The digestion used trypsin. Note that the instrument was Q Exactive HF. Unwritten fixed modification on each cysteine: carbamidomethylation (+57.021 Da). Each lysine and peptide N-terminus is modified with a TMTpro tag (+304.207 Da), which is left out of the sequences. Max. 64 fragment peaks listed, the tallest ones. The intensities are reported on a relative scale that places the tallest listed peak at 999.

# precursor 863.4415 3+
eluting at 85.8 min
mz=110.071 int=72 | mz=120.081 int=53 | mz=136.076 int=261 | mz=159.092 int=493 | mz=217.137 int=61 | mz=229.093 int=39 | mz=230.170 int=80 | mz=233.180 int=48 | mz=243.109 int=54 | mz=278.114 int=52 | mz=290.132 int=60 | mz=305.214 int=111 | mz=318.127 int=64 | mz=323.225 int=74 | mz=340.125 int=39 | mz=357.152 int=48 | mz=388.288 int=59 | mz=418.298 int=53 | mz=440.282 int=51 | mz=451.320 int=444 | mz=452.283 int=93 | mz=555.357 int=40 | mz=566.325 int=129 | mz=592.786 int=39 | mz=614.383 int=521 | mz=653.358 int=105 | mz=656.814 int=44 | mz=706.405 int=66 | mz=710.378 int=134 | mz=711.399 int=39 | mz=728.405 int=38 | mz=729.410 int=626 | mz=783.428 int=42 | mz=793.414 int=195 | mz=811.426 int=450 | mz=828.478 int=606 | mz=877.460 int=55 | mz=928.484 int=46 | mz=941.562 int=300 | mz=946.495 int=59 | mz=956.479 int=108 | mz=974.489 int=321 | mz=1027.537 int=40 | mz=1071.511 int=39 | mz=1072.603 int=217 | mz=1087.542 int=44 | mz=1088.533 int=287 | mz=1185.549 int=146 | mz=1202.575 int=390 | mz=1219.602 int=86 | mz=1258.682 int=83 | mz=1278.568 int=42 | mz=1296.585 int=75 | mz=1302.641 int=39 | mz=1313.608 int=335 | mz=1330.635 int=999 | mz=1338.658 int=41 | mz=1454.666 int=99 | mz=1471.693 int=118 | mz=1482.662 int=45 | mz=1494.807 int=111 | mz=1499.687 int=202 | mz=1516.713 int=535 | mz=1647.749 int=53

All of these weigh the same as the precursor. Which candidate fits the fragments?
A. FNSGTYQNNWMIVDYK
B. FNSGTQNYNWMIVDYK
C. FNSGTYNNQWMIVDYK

Answer: C, FNSGTYNNQWMIVDYK.

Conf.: very strong
Identified fragments:
- 451.320: y1
- 614.383: y2
- 729.410: y3
- 828.478: y4
- 941.562: y5
- 1072.603: y6
- 1258.682: y7
- 452.283: b1
- 566.325: b2
- 653.358: b3
- 710.378: b4
- 811.426: b5
- 974.489: b6
- 1088.533: b7
- 1202.575: b8
- 1330.635: b9
- 1516.713: b10
- 1647.749: b11
- 711.399: y3-H2O
- 793.414: b5-H2O
- 956.479: b6-H2O
- 1071.511: b7-NH3
- 1185.549: b8-NH3
- 1313.608: b9-NH3
- 1499.687: b10-NH3
- 783.428: a5
- 946.495: a6
- 1302.641: a9
- 229.093: internal NN
- 243.109: internal NQ
- 278.114: internal YN
- 290.132: internal WM-CO
- 318.127: internal WM
- 357.152: internal NNQ
- 120.081: imm(F)
- 136.076: imm(Y)
- 159.092: imm(W)
- 305.214: cleaved tag